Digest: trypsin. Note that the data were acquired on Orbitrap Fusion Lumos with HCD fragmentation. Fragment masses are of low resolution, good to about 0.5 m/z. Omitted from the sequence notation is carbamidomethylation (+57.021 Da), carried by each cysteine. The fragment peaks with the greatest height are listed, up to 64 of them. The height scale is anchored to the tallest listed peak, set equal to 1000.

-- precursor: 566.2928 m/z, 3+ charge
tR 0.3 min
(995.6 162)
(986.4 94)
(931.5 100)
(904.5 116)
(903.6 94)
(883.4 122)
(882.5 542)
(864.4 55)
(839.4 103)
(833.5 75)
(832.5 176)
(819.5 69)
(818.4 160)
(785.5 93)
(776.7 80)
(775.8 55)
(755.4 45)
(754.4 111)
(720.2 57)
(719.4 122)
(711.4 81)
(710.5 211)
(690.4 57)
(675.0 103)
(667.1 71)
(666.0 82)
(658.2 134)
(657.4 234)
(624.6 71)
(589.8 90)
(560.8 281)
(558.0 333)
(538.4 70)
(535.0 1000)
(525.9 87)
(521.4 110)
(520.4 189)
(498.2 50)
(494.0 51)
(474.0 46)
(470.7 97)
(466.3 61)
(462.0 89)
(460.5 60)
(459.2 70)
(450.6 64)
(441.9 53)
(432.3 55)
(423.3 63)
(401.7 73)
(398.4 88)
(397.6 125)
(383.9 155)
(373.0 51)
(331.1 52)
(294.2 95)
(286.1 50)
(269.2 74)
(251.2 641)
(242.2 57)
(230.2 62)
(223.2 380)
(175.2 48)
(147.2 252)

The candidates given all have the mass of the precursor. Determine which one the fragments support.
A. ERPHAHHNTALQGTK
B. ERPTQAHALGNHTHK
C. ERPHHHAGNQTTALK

C (ERPHHHAGNQTTALK). Tally of matched b and y ions: 6 for A, 5 for B and 13 for C.

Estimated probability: 0.99
Matched peaks: 147.2 -> y1, 432.3 -> y4, 832.5 -> y8, 903.6 -> y9, 286.1 -> b2, 520.4 -> b4, 657.4 -> b5, 397.6 -> b6^2, 462.0 -> b8^2, 719.4 -> b13^2, 242.2 -> y2-H2O, 269.2 -> b2-NH3, 904.5 -> b8-H2O, 675.0 -> b12-H2O^2, 710.5 -> b13-H2O^2, 833.5 -> y8 isotope